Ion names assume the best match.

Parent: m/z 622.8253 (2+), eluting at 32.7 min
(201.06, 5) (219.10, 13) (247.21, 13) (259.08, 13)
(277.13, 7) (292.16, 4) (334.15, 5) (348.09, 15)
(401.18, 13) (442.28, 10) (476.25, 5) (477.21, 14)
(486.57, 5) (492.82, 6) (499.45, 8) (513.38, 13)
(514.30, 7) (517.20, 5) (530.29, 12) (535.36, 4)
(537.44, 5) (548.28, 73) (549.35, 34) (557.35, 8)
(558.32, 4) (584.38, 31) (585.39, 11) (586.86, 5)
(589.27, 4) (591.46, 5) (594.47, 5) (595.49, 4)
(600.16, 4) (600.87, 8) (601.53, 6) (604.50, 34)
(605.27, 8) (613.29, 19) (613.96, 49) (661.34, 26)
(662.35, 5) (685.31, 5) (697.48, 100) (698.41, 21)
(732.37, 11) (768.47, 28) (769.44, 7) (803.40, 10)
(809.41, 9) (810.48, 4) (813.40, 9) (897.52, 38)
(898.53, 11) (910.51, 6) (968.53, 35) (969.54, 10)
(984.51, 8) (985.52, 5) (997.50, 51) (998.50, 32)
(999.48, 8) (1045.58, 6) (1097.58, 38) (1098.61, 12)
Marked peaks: {"277.13": "y2", "348.09": "y3", "477.21": "y4", "548.28": "y5", "661.34": "y6", "732.37": "y7", "803.40": "y8", "1045.58": "y10", "442.28": "b4", "513.38": "b5", "584.38": "b6", "697.48": "b7", "768.47": "b8", "897.52": "b9", "968.53": "b10", "1097.58": "b11", "259.08": "y2-H2O", "530.29": "y5-H2O", "613.96": "precursor-H2O++", "549.35": "y5 13C", "585.39": "b6 13C", "662.35": "y6 13C", "698.41": "b7 13C", "769.44": "b8 13C", "898.53": "b9 13C", "969.54": "b10 13C", "1098.61": "b11 13C"}
Proposed peptide: AKLEAAIAEAEE
Chance of being right: 0.99
Calculated mass: 1243.6296 Da
Intensity explained: 65%
Bond coverage: 9 of 11
Specificity: one end was not made by the enzyme

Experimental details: The sample: run type: standard; material: synthetic tryptic peptide pool. Tandem mass spectra were obtained on Orbitrap Fusion ETD by means of CID fragmentation. Fragments were measured at unit resolution, so match them within 0.5 m/z. The peptides are synthetic standards.